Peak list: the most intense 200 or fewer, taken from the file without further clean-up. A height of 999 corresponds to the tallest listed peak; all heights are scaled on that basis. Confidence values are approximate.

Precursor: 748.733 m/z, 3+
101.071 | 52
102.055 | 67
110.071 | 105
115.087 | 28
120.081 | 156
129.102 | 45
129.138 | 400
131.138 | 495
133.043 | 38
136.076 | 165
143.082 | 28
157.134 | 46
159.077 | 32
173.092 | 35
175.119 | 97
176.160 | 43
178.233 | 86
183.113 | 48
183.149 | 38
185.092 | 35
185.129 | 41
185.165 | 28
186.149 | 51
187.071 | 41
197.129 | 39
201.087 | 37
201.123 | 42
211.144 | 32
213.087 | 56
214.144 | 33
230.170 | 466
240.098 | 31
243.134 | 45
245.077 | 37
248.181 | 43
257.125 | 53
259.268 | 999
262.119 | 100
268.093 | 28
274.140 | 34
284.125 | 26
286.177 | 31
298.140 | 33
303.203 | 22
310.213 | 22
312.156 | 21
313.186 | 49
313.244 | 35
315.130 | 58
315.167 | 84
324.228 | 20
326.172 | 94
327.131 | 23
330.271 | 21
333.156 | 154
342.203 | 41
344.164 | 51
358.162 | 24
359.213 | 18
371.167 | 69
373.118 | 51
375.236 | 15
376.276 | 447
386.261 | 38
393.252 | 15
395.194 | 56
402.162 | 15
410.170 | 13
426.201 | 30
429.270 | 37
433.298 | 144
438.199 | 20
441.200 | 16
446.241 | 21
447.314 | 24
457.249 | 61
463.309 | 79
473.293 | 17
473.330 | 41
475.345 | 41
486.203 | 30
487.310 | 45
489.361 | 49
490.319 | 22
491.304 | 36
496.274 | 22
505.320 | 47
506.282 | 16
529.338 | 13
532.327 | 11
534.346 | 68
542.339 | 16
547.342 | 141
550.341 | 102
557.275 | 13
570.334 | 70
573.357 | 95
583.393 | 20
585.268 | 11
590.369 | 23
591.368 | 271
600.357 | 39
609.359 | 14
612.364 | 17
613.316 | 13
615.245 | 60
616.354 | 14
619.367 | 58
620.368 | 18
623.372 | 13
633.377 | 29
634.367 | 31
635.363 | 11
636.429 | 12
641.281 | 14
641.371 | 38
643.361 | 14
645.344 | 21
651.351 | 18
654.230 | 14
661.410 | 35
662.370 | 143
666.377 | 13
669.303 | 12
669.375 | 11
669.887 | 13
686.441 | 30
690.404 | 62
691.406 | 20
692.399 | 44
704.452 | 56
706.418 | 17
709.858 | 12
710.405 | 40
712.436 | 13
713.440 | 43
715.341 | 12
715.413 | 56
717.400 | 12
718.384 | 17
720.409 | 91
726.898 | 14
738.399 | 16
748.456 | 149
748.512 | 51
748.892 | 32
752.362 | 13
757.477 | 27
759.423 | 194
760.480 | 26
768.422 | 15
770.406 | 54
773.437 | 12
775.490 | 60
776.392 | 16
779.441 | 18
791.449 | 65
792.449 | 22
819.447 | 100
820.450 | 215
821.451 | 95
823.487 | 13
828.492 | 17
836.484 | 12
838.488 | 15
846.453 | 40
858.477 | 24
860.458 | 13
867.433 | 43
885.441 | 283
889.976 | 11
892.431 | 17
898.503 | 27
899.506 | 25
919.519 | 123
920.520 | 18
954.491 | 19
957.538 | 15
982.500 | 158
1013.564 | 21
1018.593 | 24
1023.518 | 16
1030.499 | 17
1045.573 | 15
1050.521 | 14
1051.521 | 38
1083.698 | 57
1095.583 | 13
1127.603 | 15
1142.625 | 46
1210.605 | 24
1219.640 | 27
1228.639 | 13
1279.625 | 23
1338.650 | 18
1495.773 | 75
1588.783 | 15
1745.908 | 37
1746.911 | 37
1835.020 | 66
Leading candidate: M[+15.9949]PVLIAEDPLDC[+57.0215]VAIGTGK[+229.1629] [good, 95%]
Modified residues: oxidation on M1, carbamidomethylation on C12 and a TMT 6/10/11-plex tag on K19
Chemical formula: C95[13C]4H167N22[15N]O31S2
Monoisotopic mass: 2243.1744 Da
Share of listed intensity explained: 33%
Bond coverage: 15 of 18
Protein match: Cell shape-determining protein MreB (mreB, Q01465)
Species: Bacillus subtilis
Observed mass: 2243.177 Da
Fragment assignments: 102.055: Imm-E, 129.138: tag reporter, 131.138: tag reporter, 133.043: Imm-C(cam), 230.170: whole tag, 310.213: int. PVL, 326.172: int. DPL, 344.164: b(3), 376.276: y(1), 393.252: b(4)-CH4SO, 429.270: y(7)-NH3++, 433.298: y(2), 441.200: int. DPLD, 457.249: b(4), 486.203: int. PLDC[+57.0215], 534.346: y(3), 542.339: a(5), 570.334: b(5), 573.357: y(4)-H2O, 585.268: int. PLDC[+57.0215]V, 591.368: y(4), 641.371: b(6), 686.441: y(5)-H2O, 704.452: y(5), 706.418: b(7)-CH4SO, 757.477: y(6)-H2O, 770.406: b(7), 775.490: y(6), 867.433: b(8)-H2O, 885.441: b(8), 982.500: b(9), 1095.583: b(10), 1210.605: b(11)

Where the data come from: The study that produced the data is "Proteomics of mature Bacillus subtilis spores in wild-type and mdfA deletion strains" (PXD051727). Sample from Bacillus subtilis PY79. Conditions of this sample: strain: PY79; material: mature spores; extract: high pH reversed-phase peptide fraction; fraction: 2. Enzymatic digestion was performed using trypsin. Instrument = Orbitrap Fusion.